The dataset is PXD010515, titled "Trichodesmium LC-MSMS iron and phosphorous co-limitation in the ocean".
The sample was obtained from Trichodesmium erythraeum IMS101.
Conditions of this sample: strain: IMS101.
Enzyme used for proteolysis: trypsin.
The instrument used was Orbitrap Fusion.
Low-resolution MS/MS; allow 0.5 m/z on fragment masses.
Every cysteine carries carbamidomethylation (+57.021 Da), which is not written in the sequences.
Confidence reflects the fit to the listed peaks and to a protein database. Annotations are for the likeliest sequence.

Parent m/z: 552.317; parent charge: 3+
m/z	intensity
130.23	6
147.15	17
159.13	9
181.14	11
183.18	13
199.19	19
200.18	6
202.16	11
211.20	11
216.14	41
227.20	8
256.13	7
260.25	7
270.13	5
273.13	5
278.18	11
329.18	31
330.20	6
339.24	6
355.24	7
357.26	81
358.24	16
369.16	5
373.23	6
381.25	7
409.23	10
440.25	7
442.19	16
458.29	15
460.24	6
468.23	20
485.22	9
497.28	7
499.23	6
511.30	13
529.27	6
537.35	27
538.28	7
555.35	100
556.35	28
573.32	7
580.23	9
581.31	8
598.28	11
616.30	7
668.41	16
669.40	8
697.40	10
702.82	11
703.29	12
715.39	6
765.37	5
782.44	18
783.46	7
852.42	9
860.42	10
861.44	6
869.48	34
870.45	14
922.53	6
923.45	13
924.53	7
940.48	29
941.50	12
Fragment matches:
147.15: y1
216.14: b2
260.25: y2
278.18: y5 2+
329.18: b3
339.24: y3-H2O
357.26: y3
358.24: y3 iso1
440.25: y4-H2O
442.19: b4
458.29: y4
485.22: b10-H2O 2+
511.30: b5-H2O or y10-H2O 2+
529.27: b5
537.35: y5-H2O
555.35: y5
556.35: y5 iso1
598.28: b6-H2O or y12-H2O 2+
616.30: b6
668.41: y6
669.40: y6 iso1
697.40: b7-H2O
715.39: b7
765.37: y7-NH3
782.44: y7
783.46: y7 iso1
869.48: y8
870.45: y8 iso1
922.53: y9-H2O
940.48: y9
941.50: y9 iso1
Interpretation: SQLLSSVASNLPTPIK (0.99)
Modified residues: none
Elemental formula: C73H127N19O24
Theoretical neutral mass: 1653.9301 Da
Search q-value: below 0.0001
From protein: Phycobilisome linker polypeptide (Tery_0999, Q117E7)
Location: 197-212
Precursor neutral mass: 1653.929 Da